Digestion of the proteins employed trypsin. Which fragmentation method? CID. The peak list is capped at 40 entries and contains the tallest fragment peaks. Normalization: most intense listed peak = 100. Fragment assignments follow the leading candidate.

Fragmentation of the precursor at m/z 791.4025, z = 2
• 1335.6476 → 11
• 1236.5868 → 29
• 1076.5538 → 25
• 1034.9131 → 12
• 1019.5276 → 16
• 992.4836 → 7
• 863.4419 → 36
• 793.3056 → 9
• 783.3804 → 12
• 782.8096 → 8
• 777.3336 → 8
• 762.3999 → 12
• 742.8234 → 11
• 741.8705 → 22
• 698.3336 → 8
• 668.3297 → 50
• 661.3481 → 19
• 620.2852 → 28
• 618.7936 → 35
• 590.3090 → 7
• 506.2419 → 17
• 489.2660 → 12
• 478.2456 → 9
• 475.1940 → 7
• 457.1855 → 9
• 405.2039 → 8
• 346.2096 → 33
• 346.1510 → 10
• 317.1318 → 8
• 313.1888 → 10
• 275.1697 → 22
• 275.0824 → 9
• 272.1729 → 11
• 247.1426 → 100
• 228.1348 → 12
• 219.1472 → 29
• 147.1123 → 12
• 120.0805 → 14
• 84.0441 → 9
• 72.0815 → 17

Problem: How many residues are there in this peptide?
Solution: 15 residues in total.

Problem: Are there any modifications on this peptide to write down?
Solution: Yes. Reportable: carbamidomethylation on C4.

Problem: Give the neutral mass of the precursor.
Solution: Neutral mass = 2 × (m/z − 1.00728) = 1580.790 Da.

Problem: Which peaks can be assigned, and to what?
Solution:
* 72.0815 = imm V
* 84.0441 = imm Q-NH3
* 120.0805 = imm F
* 147.1123 = y1
* 219.1472 = a2
* 228.1348 = int VQ
* 247.1426 = b2
* 275.1697 = y2
* 346.2096 = b3
* 478.2456 = a4
* 489.2660 = y4
* 506.2419 = b4
* 590.3090 = y5
* 618.7936 = y12²⁺
* 620.2852 = b6
* 661.3481 = y6
* 668.3297 = y13²⁺
* 741.8705 = y14²⁺
* 762.3999 = y7
* 863.4419 = y8
* 992.4836 = b10
* 1019.5276 = y10
* 1076.5538 = y11
* 1236.5868 = y12
* 1335.6476 = y13

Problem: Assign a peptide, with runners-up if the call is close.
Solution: VFVC(+57.02)GGVTTATDVQK
Estimated probability: 99%
Other possibilities: none close

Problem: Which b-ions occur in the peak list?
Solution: b2, b3, b4, b6 and b10.